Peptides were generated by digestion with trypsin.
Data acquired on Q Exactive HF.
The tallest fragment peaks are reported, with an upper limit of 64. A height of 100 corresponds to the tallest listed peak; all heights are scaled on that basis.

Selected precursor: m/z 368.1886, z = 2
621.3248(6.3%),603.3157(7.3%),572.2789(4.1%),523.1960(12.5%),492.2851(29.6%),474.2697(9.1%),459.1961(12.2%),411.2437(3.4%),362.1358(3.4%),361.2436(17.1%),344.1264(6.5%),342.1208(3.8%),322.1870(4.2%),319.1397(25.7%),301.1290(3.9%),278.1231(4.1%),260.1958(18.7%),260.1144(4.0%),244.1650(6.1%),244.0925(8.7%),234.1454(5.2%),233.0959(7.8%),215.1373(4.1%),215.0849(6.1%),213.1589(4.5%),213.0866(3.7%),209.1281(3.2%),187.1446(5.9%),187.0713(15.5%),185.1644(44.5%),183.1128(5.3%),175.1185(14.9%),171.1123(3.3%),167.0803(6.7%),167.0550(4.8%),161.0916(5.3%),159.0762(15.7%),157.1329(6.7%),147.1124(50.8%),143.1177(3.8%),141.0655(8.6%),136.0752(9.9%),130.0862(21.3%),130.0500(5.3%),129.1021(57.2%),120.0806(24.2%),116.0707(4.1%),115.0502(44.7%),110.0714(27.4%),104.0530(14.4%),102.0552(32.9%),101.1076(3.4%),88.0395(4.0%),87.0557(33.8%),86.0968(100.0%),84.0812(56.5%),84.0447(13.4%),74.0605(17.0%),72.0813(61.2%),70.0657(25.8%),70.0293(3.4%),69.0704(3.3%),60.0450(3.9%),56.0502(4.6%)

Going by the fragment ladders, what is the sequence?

Precursor: m/z 368.1886; charge: 2+; neutral mass: 734.363 Da.

y series (read from the C-terminus; start 19.018, water plus a proton):
y1 147.1124: +128.0946 = K
y2 260.1958: +113.0834 = L/I
y3 361.2436: +101.0478 = T
y4 492.2851: +131.0415 = M
y5 621.3248: +129.0397 = E
Whole peptide (MH+) minus the last y ion: 114.05 = tentatively N, or G + G

We read the b series from the N-terminus, starting from a proton (1.007):
b(n) 115.0502: +114.0429 = tentatively N, or G + G
b(n) 244.0925: +129.0423 = E

These singly charged ions give only part of the sequence: <gap 114.0429>EMTLK. L stands for leucine or isoleucine, which have the same mass.

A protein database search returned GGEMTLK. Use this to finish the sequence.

GG accounts for the 114.0429 gap (calc. 114.043).
Its calculated mass is 734.363 Da, and the precursor gives 734.363.

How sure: 95%
Fragment assignments:
- 74.0605: imm. T
- 84.0447: imm. E-H2O
- 84.0812: imm. K-NH3
- 86.0968: imm. L/I
- 87.0557: a2
- 101.1076: imm. K
- 102.0552: imm. E
- 104.0530: imm. M
- 115.0502: b2
- 129.1021: y1-H2O
- 130.0862: y1-NH3
- 147.1124: y1
- 244.0925: b3
- 260.1958: y2
- 344.1264: internal-EMT-H2O
- 361.2436: y3
- 362.1358: internal-EMT
- 474.2697: y4-H2O
- 492.2851: y4
- 603.3157: y5-H2O
- 621.3248: y5